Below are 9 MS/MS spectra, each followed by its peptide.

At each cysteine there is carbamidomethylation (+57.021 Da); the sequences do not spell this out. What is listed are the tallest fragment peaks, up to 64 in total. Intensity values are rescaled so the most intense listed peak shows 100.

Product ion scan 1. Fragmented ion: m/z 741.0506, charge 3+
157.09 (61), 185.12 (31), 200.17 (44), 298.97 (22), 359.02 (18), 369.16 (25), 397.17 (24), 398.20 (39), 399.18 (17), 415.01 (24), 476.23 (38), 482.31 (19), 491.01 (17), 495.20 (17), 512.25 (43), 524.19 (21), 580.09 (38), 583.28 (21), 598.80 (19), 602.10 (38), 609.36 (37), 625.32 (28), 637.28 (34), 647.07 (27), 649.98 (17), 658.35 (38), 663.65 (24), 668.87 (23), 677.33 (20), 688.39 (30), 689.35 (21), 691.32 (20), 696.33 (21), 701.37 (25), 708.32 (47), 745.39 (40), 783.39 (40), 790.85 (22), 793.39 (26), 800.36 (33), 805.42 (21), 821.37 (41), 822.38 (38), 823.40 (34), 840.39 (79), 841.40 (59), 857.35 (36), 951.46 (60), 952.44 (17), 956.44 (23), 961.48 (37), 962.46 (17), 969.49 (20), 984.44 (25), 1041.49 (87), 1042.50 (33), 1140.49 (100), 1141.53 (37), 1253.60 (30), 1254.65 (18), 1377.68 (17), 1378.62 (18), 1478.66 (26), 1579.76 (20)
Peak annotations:
| m/z | ion |
|---|---|
| 398.20 | y4 |
| 512.25 | y5 +N |
| 625.32 | y6 +I |
| 696.33 | y7 +A |
| 783.39 | y8 +S |
| 840.39 | y9 +G |
| 701.37 | y14 2+ |
| 969.49 | y19 2+ |
| 185.12 | b2 +AI |
| 708.32 | b7 |
| 821.37 | b8 +I |
| 984.44 | b9 +Y |
| 1041.49 | b10 +G |
| 1140.49 | b11 +V |
| 1253.60 | b12 +I |
| 691.32 | b13 2+ +Q |
| 495.20 | y5-NH3 |
| 951.46 | y10-NH3 |
| 1579.76 | b16-NH3 |
| 157.09 | a2 |
| 793.39 | a8 |
| 956.44 | a9 |
| 952.44 | y10-NH3 M+1 |
| 1042.50 | b10 M+1 |
| 1141.53 | b11 M+1 |
| 1254.65 | b12 M+1 |
Peptide candidates:
* AIVDGDHIYGVIQGSAINHGGK	99%
Chemical formula: C97H153N29O31 | Neutral mass: 2220.130 Da

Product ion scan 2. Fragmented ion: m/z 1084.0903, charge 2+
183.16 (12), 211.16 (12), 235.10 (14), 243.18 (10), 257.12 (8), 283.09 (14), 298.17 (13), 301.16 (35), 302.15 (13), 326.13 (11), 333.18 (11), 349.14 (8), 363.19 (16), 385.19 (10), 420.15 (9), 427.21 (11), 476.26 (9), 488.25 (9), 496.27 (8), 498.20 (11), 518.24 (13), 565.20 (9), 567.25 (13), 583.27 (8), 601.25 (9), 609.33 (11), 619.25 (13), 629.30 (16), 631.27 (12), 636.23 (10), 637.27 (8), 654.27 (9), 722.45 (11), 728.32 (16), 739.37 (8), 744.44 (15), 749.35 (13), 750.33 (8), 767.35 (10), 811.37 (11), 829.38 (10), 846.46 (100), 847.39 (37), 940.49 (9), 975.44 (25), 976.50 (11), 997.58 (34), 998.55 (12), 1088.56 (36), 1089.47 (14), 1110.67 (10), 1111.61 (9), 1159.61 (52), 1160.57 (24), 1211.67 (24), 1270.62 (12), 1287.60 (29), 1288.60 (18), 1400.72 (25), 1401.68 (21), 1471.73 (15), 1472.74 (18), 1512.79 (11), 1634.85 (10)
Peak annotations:
| m/z | ion |
|---|---|
| 518.24 | y4 |
| 631.27 | y5 +L |
| 744.44 | y6 +L |
| 940.49 | y8 +PV |
| 997.58 | y9 +G |
| 1110.67 | y10 +L |
| 1211.67 | y11 +T |
| 1512.79 | y14 +SDV |
| 326.13 | b3 +LDP |
| 211.16 | b2-H2O |
| 298.17 | a3 |
| 498.20 | a5 |
| 829.38 | a8 |
| 998.55 | y9 M+1 |
| 1111.61 | y10 M+1 |
Peptide candidates:
* LDPLSESDVTLGPVLLELEK	90%
Chemical formula: C97H163N21O34 | Neutral mass: 2166.166 Da

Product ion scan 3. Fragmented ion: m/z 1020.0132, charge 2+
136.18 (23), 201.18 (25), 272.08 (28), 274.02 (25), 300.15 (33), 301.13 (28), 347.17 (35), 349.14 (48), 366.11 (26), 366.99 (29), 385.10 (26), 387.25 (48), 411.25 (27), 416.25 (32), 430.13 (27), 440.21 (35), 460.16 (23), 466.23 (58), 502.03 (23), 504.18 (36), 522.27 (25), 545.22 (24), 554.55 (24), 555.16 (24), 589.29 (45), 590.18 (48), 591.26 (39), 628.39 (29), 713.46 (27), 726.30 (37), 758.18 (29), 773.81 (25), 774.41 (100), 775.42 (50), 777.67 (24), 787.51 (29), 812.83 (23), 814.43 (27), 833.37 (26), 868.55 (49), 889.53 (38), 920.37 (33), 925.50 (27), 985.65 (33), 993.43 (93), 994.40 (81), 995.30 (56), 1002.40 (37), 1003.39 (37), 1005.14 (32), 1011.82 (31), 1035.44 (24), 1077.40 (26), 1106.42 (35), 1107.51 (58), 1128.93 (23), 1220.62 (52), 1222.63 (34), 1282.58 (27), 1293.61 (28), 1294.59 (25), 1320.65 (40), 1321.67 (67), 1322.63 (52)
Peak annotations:
| m/z | ion |
|---|---|
| 466.23 | y4 |
| 993.43 | y9 |
| 1106.42 | y10 +L |
| 1320.65 | y12 +TL |
| 349.14 | b3 +QGY |
| 460.16 | b4-NH3 |
| 589.29 | b5-NH3 |
| 136.18 | imm(Y) |
Peptide candidates:
* QGYQEITLLGQNIDAYGR	90%
Chemical formula: C89H139N25O30 | Neutral mass: 2038.012 Da

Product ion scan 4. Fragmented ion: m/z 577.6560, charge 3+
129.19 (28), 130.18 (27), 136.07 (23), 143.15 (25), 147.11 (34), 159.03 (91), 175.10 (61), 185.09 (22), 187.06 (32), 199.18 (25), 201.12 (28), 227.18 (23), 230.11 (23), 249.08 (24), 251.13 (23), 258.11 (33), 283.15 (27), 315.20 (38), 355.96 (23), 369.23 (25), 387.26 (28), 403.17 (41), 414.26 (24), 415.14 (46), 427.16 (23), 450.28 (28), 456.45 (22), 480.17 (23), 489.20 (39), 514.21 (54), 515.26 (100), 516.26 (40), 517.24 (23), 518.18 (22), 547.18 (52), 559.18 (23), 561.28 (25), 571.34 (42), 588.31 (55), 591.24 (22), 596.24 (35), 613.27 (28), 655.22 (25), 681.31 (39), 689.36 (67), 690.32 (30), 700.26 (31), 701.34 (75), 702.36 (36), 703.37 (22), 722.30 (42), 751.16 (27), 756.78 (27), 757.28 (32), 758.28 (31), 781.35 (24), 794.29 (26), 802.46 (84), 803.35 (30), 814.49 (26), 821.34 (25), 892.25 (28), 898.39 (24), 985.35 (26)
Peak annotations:
| m/z | ion |
|---|---|
| 147.11 | y1 +K |
| 315.20 | y3 +PA |
| 489.20 | y5 +SS |
| 588.31 | y6 +V |
| 689.36 | y7 +T |
| 802.46 | y8 +I |
| 757.28 | b15 2+ |
| 201.12 | y2-NH3 |
| 185.09 | b2-H2O |
| 456.45 | b9-H2O 2+ |
| 175.10 | a2 |
| 690.32 | y7 M+1 |
| 803.35 | y8 M+1 |
Peptide candidates:
* TTVSDIAQIITVSSPAK	90%
Chemical formula: C75H131N19O27 | Neutral mass: 1729.946 Da

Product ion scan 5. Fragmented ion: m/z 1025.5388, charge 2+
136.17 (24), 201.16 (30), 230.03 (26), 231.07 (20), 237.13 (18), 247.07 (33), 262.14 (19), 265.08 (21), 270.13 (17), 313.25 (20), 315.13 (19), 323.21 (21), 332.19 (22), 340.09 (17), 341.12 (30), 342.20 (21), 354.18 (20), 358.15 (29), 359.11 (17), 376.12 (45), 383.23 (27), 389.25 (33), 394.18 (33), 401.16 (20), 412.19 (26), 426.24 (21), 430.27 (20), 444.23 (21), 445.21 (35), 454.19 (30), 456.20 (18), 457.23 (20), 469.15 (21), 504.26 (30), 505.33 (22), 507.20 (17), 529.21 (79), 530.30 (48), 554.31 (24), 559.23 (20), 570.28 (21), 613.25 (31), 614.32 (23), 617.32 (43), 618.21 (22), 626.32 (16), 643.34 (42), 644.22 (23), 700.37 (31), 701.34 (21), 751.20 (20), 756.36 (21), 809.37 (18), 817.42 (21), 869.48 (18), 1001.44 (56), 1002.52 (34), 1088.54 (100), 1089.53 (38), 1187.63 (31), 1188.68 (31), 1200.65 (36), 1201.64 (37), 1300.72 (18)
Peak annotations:
| m/z | ion |
|---|---|
| 262.14 | y2 +DK |
| 529.21 | y5 +PGI |
| 643.34 | y6 +N |
| 756.36 | y7 +I |
| 869.48 | y8 +I |
| 1200.65 | y11 +PAY |
| 201.16 | b2 +LS |
| 401.16 | b4 +LS |
| 358.15 | y3-NH3 |
| 626.32 | y6-NH3 |
| 383.23 | b4-H2O |
| 454.19 | b5-H2O |
| 444.23 | a5 |
| 136.17 | imm(Y) |
| 644.22 | y6 M+1 |
Peptide candidates:
* LSLSAACFPAYIINPGIDK	90%
Chemical formula: C94H148N22O27S | Neutral mass: 2049.063 Da

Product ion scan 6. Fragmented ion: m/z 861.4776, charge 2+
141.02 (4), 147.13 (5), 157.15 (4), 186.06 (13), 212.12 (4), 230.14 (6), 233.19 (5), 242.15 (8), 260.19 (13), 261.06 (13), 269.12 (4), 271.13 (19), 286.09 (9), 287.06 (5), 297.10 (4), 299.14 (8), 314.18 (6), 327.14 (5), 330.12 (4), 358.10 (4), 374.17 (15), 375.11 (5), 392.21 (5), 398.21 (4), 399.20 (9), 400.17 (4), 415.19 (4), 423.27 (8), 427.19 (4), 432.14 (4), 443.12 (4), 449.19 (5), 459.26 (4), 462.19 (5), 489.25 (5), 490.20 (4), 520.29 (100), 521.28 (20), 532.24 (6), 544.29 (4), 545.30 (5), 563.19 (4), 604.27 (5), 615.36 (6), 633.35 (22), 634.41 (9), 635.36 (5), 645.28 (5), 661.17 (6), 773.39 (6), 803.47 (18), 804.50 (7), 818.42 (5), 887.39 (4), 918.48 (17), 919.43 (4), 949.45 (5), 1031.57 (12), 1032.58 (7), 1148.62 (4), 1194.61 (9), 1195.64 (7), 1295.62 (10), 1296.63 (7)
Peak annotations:
| m/z | ion |
|---|---|
| 147.13 | y1 +K |
| 260.19 | y2 +L |
| 423.27 | y3 +Y |
| 520.29 | y4 +P |
| 633.35 | y5 +L |
| 803.47 | y7 +GI |
| 918.48 | y8 +D |
| 1031.57 | y9 +I |
| 1194.61 | y10 +Y |
| 1295.62 | y11 +T |
| 186.06 | b3 +GGA |
| 299.14 | b4 +I |
| 427.19 | b5 +Q |
| 919.43 | b9 |
| 242.15 | y2-H2O |
| 615.36 | y5-H2O |
| 271.13 | a4 |
| 399.20 | a5 |
| 521.28 | y4 M+1 |
| 634.41 | y5 M+1 |
| 1032.58 | y9 M+1 |
| 1195.64 | y10 M+1 |
| 1296.63 | y11 M+1 |
Peptide candidates:
* GGAIQTYIDGILPYLK	99%
Chemical formula: C81H128N18O23 | Neutral mass: 1720.941 Da

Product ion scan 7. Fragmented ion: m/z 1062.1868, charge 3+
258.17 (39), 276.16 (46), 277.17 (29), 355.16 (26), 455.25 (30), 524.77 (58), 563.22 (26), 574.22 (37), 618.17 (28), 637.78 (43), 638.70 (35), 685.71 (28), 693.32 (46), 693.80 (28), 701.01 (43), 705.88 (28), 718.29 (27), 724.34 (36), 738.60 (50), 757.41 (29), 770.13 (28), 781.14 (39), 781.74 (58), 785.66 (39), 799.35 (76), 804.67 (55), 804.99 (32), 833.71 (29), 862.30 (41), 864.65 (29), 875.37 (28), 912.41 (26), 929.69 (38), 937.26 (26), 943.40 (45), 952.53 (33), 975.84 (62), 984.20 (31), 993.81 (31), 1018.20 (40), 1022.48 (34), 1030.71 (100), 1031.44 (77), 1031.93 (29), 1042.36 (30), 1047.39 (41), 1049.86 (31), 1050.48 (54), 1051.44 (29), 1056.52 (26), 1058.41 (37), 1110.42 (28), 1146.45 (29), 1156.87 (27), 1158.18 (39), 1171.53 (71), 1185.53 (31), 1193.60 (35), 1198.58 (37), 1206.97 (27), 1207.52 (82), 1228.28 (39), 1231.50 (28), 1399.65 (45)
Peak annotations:
| m/z | ion |
|---|---|
| 276.16 | y2 +EK |
| 1231.50 | y22 2+ |
| 724.34 | b6 |
| 1047.39 | b8 +WH |
| 1146.45 | b9 +V |
| 799.35 | b13 2+ |
| 1049.86 | b18 2+ |
| 1171.53 | b20 2+ +LE |
| 781.14 | b20 3+ |
| 1206.97 | b21 2+ +A |
| 804.99 | b21 3+ |
| 637.78 | b10 2+ or y18 3+ |
| 1056.52 | parent-H2O 3+ |
Peptide candidates:
* RFEAYGWHVQHVSDGNTNLEAIAEAIEK	90%
Chemical formula: C141H210N40O45 | Neutral mass: 3183.539 Da

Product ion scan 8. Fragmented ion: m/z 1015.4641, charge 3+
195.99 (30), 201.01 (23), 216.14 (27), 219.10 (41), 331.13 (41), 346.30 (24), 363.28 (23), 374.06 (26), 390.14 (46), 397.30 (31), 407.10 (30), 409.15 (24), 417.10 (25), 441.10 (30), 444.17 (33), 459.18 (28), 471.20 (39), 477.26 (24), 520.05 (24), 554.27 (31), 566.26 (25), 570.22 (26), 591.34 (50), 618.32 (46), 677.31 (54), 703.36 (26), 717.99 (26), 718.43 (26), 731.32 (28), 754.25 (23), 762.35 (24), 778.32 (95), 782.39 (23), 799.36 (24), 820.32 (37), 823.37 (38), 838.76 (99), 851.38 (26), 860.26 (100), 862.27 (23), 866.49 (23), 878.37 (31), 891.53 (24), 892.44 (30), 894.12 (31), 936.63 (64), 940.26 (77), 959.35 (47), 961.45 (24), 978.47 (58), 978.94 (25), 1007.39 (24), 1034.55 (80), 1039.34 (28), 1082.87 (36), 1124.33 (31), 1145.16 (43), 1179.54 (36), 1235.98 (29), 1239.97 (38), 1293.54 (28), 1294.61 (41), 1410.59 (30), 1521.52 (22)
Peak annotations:
| m/z | ion |
|---|---|
| 363.28 | y3 +SEK |
| 477.26 | y4 +N |
| 677.31 | y6 +SI |
| 778.32 | y7 +T |
| 891.53 | y8 +L |
| 978.47 | y9 +S |
| 1179.54 | y11 +NS |
| 1293.54 | y12 +N |
| 1521.52 | y14 +DI |
| 762.35 | b13 2+ |
| 820.32 | b14 2+ +D |
| 459.18 | y4-H2O |
| 961.45 | y9-NH3 |
| 444.17 | b4-H2O |
| 823.37 | b7-NH3 |
| 219.10 | a2 |
Peptide candidates:
* FVTNYQSSFSM(+15.99)NTDINNSSLTSINSEK	90%
Chemical formula: C128H198N34O50S | Neutral mass: 3043.370 Da

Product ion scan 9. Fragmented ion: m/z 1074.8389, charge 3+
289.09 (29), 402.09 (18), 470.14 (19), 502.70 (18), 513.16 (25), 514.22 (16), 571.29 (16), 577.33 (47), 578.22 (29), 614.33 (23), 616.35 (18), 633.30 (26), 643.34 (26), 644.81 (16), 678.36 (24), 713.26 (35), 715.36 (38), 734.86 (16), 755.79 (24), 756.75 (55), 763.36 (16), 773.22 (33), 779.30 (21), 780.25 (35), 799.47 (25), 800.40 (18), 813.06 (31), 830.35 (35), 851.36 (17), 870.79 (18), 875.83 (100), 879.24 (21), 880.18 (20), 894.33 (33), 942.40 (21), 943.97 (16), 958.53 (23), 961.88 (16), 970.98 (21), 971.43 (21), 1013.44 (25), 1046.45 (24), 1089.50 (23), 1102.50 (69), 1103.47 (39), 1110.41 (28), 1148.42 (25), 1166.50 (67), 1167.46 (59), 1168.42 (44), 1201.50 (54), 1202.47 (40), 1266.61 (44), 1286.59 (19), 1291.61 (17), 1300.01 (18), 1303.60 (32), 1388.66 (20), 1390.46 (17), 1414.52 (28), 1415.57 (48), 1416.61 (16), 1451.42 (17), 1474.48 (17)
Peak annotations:
| m/z | ion |
|---|---|
| 577.33 | y5 |
| 678.36 | y6 +T |
| 779.30 | y7 +T |
| 894.33 | y8 +D |
| 1166.50 | y11 +GSQ |
| 633.30 | y12 2+ +V |
| 289.09 | b3 +ACG |
| 402.09 | b4 +L |
| 643.34 | b7 +AGI |
| 799.47 | b8 +R |
| 1414.52 | b14 |
| 756.75 | b15 2+ +P |
| 813.06 | b16 2+ +L |
| 1474.48 | b29 2+ |
| 1148.42 | y11-H2O |
| 1167.46 | y11 M+1 |
Peptide candidates:
* ACGLAGIRPGTACEPLMTTVGSQDTTGPM(+15.99)TR	90%
Chemical formula: C130H220N40O47S4 | Neutral mass: 3221.495 Da

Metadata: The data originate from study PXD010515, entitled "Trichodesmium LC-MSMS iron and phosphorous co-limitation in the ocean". Sample species: Trichodesmium erythraeum IMS101. The sample: strain: IMS101. Protein cleavage by trypsin. The instrument used was Orbitrap Fusion. Expect fragment mass errors of up to 0.5 m/z.